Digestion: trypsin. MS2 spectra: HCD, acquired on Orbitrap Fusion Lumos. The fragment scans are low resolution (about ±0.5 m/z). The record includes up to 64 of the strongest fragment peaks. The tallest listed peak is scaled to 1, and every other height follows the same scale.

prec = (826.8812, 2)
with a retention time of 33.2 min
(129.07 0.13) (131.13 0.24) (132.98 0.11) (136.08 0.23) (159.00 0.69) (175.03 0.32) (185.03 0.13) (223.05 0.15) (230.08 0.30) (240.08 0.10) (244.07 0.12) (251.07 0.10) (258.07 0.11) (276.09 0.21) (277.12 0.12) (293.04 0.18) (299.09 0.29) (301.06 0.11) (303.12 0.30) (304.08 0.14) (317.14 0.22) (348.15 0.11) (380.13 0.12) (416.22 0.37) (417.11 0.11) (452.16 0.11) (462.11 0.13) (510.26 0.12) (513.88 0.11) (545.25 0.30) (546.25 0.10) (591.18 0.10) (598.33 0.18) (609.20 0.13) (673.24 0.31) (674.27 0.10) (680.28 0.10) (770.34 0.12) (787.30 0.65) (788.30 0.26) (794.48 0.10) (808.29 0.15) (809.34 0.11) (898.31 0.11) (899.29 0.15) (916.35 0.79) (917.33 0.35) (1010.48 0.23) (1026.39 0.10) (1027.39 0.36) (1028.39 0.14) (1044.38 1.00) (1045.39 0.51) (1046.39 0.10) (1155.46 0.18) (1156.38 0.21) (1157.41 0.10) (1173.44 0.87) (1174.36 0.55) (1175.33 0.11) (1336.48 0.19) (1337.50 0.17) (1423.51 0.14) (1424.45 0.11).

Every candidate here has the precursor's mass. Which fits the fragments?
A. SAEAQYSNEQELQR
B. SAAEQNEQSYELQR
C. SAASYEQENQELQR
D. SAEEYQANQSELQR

The answer is C.

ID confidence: confident, 99%
Labelled peaks:
mz,ion
131.13,a2+
136.08,imm Y
159.00,b2+
175.03,y1+
230.08,b3+
299.09,b4-H2O+
303.12,y2+
317.14,b4+
416.22,y3+
417.11,y3+ isotope
452.16,a5+
462.11,b5-H2O+
545.25,y4+
546.25,y4+ isotope
591.18,b6-H2O+
609.20,b6+
673.24,y5+
674.27,y5+ isotope
770.34,y6-NH3+
787.30,y6+
788.30,y6+ isotope
898.31,y7-H2O+
899.29,y7-NH3+
916.35,y7+
917.33,y7+ isotope
1026.39,y8-H2O+
1027.39,y8-NH3+
1028.39,y8-NH3+ isotope
1044.38,y8+
1045.39,y8+ isotope
1155.46,y9-H2O+
1173.44,y9+
1174.36,y9+ isotope
1336.48,y10+
1337.50,y10+ isotope
1423.51,y11+
1424.45,y11+ isotope